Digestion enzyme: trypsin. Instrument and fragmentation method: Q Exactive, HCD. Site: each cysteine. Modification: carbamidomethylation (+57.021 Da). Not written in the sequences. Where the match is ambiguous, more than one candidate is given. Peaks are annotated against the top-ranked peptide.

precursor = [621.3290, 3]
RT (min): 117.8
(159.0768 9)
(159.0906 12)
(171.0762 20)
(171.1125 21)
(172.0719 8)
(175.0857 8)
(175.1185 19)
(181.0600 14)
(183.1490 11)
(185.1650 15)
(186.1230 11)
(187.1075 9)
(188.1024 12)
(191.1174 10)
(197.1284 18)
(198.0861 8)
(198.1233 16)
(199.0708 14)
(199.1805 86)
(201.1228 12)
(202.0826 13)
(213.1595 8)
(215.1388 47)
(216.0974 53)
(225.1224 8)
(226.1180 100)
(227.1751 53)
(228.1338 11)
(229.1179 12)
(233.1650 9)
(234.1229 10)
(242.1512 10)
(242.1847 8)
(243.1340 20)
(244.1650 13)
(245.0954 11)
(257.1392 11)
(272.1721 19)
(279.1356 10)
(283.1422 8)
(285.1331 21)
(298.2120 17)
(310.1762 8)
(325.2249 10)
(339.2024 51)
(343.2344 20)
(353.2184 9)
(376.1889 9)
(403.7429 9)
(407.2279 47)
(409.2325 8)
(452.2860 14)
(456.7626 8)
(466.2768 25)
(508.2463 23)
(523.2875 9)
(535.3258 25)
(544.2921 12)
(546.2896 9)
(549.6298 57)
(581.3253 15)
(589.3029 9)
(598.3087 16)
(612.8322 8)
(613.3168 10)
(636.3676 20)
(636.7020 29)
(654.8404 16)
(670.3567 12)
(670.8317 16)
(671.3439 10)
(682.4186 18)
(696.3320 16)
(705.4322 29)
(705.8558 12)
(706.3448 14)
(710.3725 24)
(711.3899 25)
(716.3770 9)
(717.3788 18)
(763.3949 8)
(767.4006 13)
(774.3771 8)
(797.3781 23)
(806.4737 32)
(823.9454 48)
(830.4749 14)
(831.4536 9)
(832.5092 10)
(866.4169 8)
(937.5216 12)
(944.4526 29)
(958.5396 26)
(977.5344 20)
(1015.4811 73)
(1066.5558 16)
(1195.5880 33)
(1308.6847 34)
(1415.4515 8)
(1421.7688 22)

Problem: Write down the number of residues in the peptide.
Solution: The peptide is 16 residues long.

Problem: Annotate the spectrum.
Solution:
310.1762  y2+
407.2279  y3+
535.3258  y4+
705.4322  y6+
353.2184  y6++
806.4737  y7+
403.7429  y7++
937.5216  y8+
1066.5558  y9+
1195.5880  y10+
598.3087  y10++
1308.6847  y11+
654.8404  y11++
1421.7688  y12+
711.3899  y12++
823.9454  y14++
549.6298  y14+++
216.0974  b2+
589.3029  y10-H2O++
198.0861  b2-H2O+
199.0708  b2-NH3+
188.1024  a2+
339.2024  internal-PQI
452.2860  internal-PQII
581.3253  internal-PQIIE
710.3725  internal-PQIIEE

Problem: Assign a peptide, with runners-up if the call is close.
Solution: TNPQIIEEMTGIKPYK (prob. 0.99)